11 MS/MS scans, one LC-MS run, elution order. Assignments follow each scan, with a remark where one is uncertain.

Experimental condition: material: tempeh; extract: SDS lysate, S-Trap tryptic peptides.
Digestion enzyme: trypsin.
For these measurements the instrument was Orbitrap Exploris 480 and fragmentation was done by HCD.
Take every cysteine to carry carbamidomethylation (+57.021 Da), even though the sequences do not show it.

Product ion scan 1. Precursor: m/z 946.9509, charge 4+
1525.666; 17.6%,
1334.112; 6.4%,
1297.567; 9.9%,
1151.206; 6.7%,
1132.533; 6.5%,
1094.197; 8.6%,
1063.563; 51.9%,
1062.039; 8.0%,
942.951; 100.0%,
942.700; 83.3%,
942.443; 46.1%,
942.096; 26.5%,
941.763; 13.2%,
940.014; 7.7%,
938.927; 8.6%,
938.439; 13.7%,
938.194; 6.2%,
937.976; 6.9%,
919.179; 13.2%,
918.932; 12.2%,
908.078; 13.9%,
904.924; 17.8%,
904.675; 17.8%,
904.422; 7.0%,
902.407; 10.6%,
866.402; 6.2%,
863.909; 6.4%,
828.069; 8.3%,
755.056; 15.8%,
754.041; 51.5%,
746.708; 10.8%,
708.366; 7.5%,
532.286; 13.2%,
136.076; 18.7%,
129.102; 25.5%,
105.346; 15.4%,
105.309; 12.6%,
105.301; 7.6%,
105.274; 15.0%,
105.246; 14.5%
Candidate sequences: {"LGYGDDTTEKTQTN[Deamidated]HKEENTSNEKPSTITSATSAK": "25%", "LGYGDDTTEKTQTNHKEENTSNEKPSTITSATSAK picked at isotope +1": "20%", "LGYGDDTTEKTQTNHKEEN[Deamidated]TSNEKPSTITSATSAK": "5%"}
Fragment assignments, assuming the first:
129.10: y1-H2O
136.08: Y immonium
532.29: y11++
754.04: y21+++
904.42: y33++++
904.68: y33++++ isotope
904.92: y33++++ 2nd isotope
908.08: b24+++
942.44: precursor-H2O++++
942.70: precursor-NH3++++
942.95: precursor-NH3++++ isotope
1062.04: y20++
1063.56: y11
1151.21: y32+++
1297.57: b23++
1525.67: b14

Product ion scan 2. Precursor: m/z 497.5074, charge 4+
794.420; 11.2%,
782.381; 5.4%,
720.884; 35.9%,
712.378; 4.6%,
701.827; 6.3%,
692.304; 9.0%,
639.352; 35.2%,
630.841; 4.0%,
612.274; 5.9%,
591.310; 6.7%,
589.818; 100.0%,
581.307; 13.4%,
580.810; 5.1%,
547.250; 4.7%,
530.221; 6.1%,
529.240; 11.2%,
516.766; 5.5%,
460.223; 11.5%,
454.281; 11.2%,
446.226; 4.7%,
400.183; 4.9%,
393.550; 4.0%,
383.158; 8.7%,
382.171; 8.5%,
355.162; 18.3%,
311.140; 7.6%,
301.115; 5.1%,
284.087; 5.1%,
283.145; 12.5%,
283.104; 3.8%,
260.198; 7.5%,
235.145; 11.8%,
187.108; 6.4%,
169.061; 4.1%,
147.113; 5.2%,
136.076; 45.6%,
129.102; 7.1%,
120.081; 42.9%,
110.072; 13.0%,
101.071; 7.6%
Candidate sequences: {"QGDVFYVPRDENLGHLK": "75%"}
Fragment assignments:
101.07: a1
110.07: H immonium
120.08: F immonium
129.10: y1-H2O
136.08: Y immonium
147.11: y1
169.06: b2-NH3
260.20: y2
283.10: b3-H2O
283.15: internal FY-CO
284.09: b3-NH3
301.12: b3
311.14: internal FY
382.17: b4-H2O
383.16: b4-NH3
393.55: y10+++
400.18: b4
454.28: y4
529.24: b5-H2O
530.22: b5-NH3
547.25: b5
580.81: y10-H2O++
581.31: y10-NH3++
589.82: y10++
612.27: internal PRDEN
630.84: y11-NH3++
639.35: y11++
692.30: b6-H2O
701.83: b12-H2O++
712.38: y12-NH3++
720.88: y12++
794.42: y13++

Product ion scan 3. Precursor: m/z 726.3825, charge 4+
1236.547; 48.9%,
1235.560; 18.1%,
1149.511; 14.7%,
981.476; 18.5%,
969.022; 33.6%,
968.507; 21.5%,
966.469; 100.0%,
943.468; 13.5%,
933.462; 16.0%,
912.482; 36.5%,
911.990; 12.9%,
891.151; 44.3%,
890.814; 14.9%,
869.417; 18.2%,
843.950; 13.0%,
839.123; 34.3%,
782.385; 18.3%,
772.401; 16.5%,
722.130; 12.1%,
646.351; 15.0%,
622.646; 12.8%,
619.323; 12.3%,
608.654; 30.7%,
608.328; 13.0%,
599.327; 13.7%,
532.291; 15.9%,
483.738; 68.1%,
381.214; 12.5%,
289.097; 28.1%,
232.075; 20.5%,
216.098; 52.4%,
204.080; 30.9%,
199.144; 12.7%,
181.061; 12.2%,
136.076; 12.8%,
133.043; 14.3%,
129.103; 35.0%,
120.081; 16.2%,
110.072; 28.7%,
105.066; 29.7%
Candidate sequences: {"CAGVTVSKLTLN[Deamidated]RN[Deamidated]GLHLPSYSPYPR": "75%"}
Fragment assignments:
110.07: H immonium
133.04: a1
136.08: Y immonium
204.08: a2
232.08: b2
289.10: b3
483.74: y8++
532.29: y4
608.65: b17+++
619.32: y5
646.35: b18+++
722.13: precursor-NH3++++
772.40: y20+++
782.39: y6
839.12: y22+++
843.95: b16++
869.42: y7
891.15: y24+++
912.48: b17++
966.47: y8
969.02: b18++

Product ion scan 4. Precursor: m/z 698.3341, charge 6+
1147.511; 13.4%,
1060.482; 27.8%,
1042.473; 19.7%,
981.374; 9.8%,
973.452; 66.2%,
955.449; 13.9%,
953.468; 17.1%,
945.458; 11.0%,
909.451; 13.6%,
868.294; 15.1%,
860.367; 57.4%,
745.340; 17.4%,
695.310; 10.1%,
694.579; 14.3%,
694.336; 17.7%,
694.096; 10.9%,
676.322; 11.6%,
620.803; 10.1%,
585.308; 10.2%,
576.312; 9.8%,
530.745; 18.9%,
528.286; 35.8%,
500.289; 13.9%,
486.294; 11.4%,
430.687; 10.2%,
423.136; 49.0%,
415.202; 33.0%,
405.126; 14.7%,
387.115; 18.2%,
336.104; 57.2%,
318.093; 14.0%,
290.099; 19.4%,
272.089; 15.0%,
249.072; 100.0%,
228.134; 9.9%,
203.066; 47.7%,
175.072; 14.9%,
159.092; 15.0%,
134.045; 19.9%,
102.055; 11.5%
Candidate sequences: {"LNECQLNNLN[Deamidated]ALEPDHRVESEGGLIQTWN[Deamidated]SQHPELK": "10%", "LNECQLN[Deamidated]NLNALEPDHRVESEGGLIQTWN[Deamidated]SQHPELK": "10%", "LNECQLNN[Deamidated]LNALEPDHRVESEGGLIQTWN[Deamidated]SQHPELK": "5%", "LNECQLNNLNALEPDHRVESEGGLIQTWN[Deamidated]SQHPELK picked at isotope +1": "5%"}
Fragment assignments, assuming the first:
102.06: E immonium
159.09: W immonium
228.13: b2
486.29: y4
620.80: y10++
676.32: y11-NH3++
953.47: y8

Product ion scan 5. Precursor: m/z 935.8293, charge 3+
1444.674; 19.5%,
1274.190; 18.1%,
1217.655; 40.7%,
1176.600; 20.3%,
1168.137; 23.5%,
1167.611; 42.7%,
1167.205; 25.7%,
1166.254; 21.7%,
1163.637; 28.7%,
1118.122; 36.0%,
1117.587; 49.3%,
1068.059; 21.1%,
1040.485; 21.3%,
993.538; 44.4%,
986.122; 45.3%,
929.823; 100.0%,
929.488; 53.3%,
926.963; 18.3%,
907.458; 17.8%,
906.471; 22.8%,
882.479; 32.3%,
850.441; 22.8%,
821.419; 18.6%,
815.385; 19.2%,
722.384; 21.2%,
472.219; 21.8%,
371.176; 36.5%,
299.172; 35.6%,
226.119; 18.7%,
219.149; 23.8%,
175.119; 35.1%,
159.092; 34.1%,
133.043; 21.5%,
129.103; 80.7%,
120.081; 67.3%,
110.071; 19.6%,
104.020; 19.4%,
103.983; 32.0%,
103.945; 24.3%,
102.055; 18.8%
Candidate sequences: {"CPLTVVQSRN[Deamidated]ELDKGIGTIISSPYR picked at isotope +1": "55%", "CPLTVVQ[Deamidated]SRNELDKGIGTIISSPYR picked at isotope +1": "10%"}
Fragment assignments, assuming the first:
102.06: E immonium
133.04: a1
175.12: y1
371.18: b3
472.22: b4
722.38: y6
821.42: b14++
906.47: b16++
929.49: precursor-H2O+++
929.82: precursor-NH3+++
993.54: y9
1068.06: y19++
1117.59: y20++
1163.64: y11
1217.66: y22++
1274.19: y23++

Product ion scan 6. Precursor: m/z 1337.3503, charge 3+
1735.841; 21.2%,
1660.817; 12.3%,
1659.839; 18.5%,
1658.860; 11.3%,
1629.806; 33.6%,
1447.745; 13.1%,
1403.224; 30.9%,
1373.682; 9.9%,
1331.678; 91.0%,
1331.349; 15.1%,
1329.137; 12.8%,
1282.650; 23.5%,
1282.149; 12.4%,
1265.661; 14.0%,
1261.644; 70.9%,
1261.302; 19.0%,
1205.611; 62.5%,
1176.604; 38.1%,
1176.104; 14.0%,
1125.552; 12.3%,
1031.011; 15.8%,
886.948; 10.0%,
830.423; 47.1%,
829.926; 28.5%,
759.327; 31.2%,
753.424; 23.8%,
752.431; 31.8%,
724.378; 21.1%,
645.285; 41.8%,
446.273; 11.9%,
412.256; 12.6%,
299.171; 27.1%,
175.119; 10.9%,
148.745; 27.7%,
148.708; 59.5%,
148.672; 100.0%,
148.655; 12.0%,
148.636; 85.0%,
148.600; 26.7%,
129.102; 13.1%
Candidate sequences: {"LNALKPDNRIESEGGLIETWNPN[Deamidated]NKPFQCAGVALSR": "35%"}
Fragment assignments:
175.12: y1
299.17: b3
412.26: b4
446.27: y4
724.38: y13++
752.43: b7
830.42: y15++
1031.01: y18++
1176.10: b21++
1176.60: b21++ isotope
1205.61: y11
1261.64: y34+++
1282.15: b23++
1282.65: b23++ isotope
1331.35: precursor-H2O+++
1331.68: precursor-NH3+++
1373.68: y25++
1403.22: b25++
1447.75: y13
1629.81: y29++
1659.84: y15
1660.82: b29-NH3++
1735.84: y31++

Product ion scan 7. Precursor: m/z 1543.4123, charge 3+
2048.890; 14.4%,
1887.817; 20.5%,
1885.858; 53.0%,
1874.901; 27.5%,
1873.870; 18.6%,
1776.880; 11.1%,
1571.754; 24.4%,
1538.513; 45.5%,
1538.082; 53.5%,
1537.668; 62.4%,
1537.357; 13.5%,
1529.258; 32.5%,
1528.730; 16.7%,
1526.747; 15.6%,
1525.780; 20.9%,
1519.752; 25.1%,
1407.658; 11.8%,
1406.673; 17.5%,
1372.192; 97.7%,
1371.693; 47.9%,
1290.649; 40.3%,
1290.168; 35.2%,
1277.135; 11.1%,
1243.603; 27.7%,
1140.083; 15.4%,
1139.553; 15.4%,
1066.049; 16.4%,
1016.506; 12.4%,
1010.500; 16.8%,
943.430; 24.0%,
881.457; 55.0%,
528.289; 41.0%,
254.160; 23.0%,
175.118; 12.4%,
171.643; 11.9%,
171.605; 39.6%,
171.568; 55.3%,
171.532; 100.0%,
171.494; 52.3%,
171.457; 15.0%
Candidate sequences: {"RPSYTNGPQEIYIQQGKGIFGMIYPGCPSTFEEPQQPQQR picked at isotope +1": "90%"}
Fragment assignments:
175.12: y1
254.16: b2
528.29: y4
881.46: y7
943.43: y16++
1010.50: y8
1066.05: b19++
1139.55: y9
1243.60: b11
1290.17: b23++
1371.69: b24++
1372.19: b24++ isotope
1406.67: b12
1519.75: b13
1528.73: b27++
1571.75: y13
1873.87: b33++
1885.86: y16
2048.89: y17

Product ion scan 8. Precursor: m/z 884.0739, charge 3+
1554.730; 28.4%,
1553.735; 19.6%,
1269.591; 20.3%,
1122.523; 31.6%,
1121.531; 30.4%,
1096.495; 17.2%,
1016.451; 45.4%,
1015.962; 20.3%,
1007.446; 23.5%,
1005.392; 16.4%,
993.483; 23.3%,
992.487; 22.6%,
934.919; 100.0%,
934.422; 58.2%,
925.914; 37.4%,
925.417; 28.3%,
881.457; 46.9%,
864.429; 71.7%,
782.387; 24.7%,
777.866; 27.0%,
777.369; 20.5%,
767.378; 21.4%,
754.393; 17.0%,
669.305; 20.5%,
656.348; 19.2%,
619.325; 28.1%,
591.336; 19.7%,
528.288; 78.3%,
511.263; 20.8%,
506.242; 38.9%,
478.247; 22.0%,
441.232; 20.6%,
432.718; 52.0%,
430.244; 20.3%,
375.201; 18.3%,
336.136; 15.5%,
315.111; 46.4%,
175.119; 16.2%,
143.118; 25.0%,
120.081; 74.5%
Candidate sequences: unknown

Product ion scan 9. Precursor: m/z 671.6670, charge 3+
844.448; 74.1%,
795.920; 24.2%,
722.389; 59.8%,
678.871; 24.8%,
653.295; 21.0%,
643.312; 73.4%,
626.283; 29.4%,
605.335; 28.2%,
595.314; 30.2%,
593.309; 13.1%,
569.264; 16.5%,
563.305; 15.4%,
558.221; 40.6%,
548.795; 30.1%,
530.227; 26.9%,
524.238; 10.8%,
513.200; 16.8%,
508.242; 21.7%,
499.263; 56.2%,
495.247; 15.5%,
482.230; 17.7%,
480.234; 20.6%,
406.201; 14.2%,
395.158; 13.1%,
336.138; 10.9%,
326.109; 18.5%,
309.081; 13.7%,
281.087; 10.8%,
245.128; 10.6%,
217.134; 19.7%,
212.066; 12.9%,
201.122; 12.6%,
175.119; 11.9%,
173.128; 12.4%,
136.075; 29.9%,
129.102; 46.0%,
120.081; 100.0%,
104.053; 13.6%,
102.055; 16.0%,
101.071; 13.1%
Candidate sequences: {"N[Ammonia-loss]NNPFSFLVPPQESQRR": "30%", "NN[Ammonia-loss]NPFSFLVPPQESQRR": "30%", "NNN[Ammonia-loss]PFSFLVPPQESQRR": "10%"}
Too few site-determining ions to place the modification firmly.
Fragment assignments, assuming the first:
101.07: Q immonium
102.06: E immonium
120.08: F immonium
175.12: y1
212.07: b2
217.13: internal PF-CO
245.13: internal PF
309.08: b3-NH3
326.11: b3
499.26: y8++
548.80: y9++
563.31: y14+++
605.34: y10++
678.87: y11++
722.39: y12++
795.92: y13++
844.45: y14++

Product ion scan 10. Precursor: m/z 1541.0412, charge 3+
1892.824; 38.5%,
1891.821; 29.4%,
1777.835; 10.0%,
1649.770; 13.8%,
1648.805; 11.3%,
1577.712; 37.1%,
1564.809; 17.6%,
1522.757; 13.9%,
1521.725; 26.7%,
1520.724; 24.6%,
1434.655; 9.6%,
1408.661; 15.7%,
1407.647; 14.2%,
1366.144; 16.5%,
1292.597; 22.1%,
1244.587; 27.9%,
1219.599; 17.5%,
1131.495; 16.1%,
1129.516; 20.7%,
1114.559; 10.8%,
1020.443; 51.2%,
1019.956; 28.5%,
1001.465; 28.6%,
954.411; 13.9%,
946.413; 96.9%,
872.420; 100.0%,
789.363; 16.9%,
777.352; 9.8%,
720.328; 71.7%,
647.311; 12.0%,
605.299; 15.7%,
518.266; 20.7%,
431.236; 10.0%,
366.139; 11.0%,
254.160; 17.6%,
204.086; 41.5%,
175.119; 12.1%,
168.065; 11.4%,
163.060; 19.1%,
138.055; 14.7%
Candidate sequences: {"RPSYTN[Deamidated]GPQEIYIQ[Deamidated]QGNGIFGM[Oxidation]IFPGCPSTYQEPQESQQR": "40%", "RPSYTN[Deamidated]GPQEIYIQQGN[Deamidated]GIFGM[Oxidation]IFPGCPSTYQEPQESQQR": "30%", "RPSYTN[Deamidated]GPQEIYIQQ[Deamidated]GNGIFGM[Oxidation]IFPGCPSTYQEPQESQQR": "20%", "RPSYTN[Deamidated]GPQEIYIQQGNGIFGM[Oxidation]IFPGCPSTYQEPQESQQR picked at isotope +1": "5%"}
Fragment assignments, assuming the first:
175.12: y1
254.16: b2
431.24: y3
518.27: y4
605.30: b5
647.31: y5
720.33: b6
777.35: b7
789.36: y13++
872.42: y7
946.41: y16++
1001.47: y8
1019.96: y17++
1129.52: y9
1131.50: b10
1244.59: b11
1292.60: y10
1407.65: b12
1408.66: b12 isotope
1520.72: b13
1521.73: b13 isotope
1577.71: y13
1649.77: b14
1777.84: b15
1891.82: y16
1892.82: y16 isotope

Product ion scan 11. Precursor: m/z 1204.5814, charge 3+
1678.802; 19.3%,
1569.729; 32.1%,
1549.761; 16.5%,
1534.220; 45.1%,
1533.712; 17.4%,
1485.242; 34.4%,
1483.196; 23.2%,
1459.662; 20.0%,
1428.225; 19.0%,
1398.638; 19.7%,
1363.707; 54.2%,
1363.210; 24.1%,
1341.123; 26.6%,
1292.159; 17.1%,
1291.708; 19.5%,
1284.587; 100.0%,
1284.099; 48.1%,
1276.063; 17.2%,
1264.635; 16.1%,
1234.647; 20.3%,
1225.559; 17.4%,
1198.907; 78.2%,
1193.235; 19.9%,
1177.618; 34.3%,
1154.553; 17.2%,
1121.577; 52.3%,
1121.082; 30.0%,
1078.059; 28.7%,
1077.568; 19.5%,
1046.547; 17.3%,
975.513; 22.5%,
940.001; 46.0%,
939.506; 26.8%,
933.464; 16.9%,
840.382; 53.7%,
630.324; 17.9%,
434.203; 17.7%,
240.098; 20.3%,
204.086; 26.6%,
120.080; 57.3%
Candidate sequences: {"QQEEENEGSNILSGFAPEFLKEAFGVN[Deamidated]MQIVR": "35%", "QQEEENEGSNILSGFAPEFLKEAFGVNMQ[Deamidated]IVR": "20%"}
Too few site-determining ions to place the modification firmly.
Fragment assignments, assuming the first:
120.08: F immonium
240.10: b2-NH3
940.00: y16++
975.51: y17++
1077.57: y19++
1121.08: y20++
1121.58: y20++ isotope
1177.62: y21++
1198.91: precursor-NH3+++
1264.64: y11
1363.21: y25++
1363.71: y25++ isotope